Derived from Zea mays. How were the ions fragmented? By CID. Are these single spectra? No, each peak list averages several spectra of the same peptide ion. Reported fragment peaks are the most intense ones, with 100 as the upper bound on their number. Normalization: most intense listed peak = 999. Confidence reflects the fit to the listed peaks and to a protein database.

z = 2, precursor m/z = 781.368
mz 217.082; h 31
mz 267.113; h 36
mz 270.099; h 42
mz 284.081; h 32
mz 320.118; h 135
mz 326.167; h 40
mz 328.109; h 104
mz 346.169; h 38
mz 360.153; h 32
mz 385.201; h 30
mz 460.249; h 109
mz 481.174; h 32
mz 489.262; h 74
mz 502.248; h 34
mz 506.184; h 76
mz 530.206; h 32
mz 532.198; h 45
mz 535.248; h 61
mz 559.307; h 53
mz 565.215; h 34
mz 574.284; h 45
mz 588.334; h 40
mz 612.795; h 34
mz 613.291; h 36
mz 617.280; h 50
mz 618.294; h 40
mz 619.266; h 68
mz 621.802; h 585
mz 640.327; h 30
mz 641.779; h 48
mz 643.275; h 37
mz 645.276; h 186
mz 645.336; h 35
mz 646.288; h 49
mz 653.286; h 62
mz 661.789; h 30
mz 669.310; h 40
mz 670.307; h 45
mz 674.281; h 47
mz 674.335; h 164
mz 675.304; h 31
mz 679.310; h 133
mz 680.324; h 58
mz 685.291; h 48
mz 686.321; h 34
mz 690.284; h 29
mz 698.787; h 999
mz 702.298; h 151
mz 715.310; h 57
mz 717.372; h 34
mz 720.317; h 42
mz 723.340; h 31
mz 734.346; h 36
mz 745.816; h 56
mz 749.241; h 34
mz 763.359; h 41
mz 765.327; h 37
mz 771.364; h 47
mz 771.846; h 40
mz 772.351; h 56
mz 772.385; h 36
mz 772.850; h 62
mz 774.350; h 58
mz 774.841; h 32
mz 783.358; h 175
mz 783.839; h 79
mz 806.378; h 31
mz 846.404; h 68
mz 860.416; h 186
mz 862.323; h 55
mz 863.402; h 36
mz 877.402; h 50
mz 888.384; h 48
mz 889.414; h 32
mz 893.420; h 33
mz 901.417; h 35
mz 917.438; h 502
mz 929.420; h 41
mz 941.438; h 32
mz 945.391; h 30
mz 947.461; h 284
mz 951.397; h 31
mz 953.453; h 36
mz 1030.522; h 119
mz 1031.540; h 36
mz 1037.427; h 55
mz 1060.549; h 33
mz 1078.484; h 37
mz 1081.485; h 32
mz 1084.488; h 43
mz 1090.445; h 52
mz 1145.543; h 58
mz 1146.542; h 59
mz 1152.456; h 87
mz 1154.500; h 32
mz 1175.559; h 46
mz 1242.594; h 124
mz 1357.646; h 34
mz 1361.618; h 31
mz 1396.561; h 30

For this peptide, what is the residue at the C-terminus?
It is lysine (K).

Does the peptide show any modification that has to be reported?
None.

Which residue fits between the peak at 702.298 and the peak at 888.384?
Gap 186.086: tryptophan (W), residue mass 186.079.

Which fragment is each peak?
y4 at 460.249; y5 +V at 559.307; y6 +D at 674.335; y7 +W at 860.416; y8 +G at 917.438; y9 +L at 1030.522; y10 +D at 1145.543; y11 +P at 1242.594; y11^2+ at 621.802; y12 +D at 1357.646; y12^2+ at 679.310; b3 +GFD at 320.118; b5 +PD at 532.198; b6 +L at 645.276; b7 +G at 702.298; b8 +W at 888.384; y11-18^2+ at 612.795; y11-17^2+ at 613.291; y12-18^2+ at 670.307; a6 at 617.280; precursor-18^2+ at 772.351; precursor-17^2+ at 772.850; PDL internal at 326.167; DPD internal at 328.109; FDP internal at 360.153; b6 13C at 646.288; y9 13C at 1031.540; y10 13C at 1146.542

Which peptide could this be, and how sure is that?
1. GFDPDLGWDVNAQK 0.99

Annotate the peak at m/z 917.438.
The ion y8 gives the peak at m/z 917.438; it corresponds to the last 8 residues (GWDVNAQK), charge 1+.

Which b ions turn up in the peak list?
b3, b5, b6, b7 and b8.